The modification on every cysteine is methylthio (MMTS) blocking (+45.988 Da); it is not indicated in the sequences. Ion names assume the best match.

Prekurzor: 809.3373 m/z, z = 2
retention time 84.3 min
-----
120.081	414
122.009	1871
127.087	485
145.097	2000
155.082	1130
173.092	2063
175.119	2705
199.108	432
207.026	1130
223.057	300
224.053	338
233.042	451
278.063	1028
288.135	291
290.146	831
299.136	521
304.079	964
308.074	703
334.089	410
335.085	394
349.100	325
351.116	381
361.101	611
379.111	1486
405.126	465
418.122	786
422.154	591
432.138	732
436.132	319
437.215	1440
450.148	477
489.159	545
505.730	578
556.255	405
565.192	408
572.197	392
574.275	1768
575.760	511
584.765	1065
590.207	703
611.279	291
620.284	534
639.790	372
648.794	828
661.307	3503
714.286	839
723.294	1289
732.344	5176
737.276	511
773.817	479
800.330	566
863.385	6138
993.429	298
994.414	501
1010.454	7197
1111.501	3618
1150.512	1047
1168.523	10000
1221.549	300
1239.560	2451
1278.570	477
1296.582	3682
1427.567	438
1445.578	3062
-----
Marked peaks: 175.12: y1 +R | 290.15: y2 +D | 437.22: y3 +F | 574.28: y4 +H | 661.31: y5 +S | 732.34: y6 +A | 863.39: y7 +M | 1010.45: y8 +F | 505.73: y8++ | 1111.50: y9 +T | 556.26: y9++ | 1168.52: y10 +G | 584.77: y10++ | 1239.56: y11 +A | 620.28: y11++ | 1296.58: y12 +G | 648.79: y12++ | 1445.58: y13 +C | 723.29: y13++ | 773.82: y14++ +T | 173.09: b2 +AT | 379.11: b4 +CG | 450.15: b5 +A | 993.43: y8-NH3 | 1150.51: y10-H2O | 575.76: y10-H2O++ | 1221.55: y11-H2O | 611.28: y11-H2O++ | 1278.57: y12-H2O | 639.79: y12-H2O++ | 1427.57: y13-H2O | 714.29: y13-H2O++ | 155.08: b2-H2O | 304.08: b3-H2O | 361.10: b4-H2O | 432.14: b5-H2O | 489.16: b6-H2O | 590.21: b7-H2O | 737.28: b8-H2O | 145.10: a2 | 351.12: a4 | 422.15: a5 | 800.33: p-H2O++ | 207.03: int(CG) | 278.06: int(CGA) | 308.07: int(TCG) | 335.09: int(CGAG) | 120.08: immonium F
Peptide call: ATCGAGTFMASHFDR
Estimated probability: 0.99
Modifications: only the fixed ones | Bond coverage: 14 of 14 | Termini: one end was not made by the enzyme | Residues the ladder does not order: none

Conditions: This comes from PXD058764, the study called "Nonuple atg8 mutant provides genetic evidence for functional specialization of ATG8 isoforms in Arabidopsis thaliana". This one is from Arabidopsis thaliana. Recorded for this sample: strain: Col-0; material: seedlings, 7-day-old; extract: streptavidin pull-down of biotinylated proteins, on-bead trypsin digest. Cleavage enzyme: trypsin. Instrument and fragmentation method: Orbitrap Exploris 480, HCD.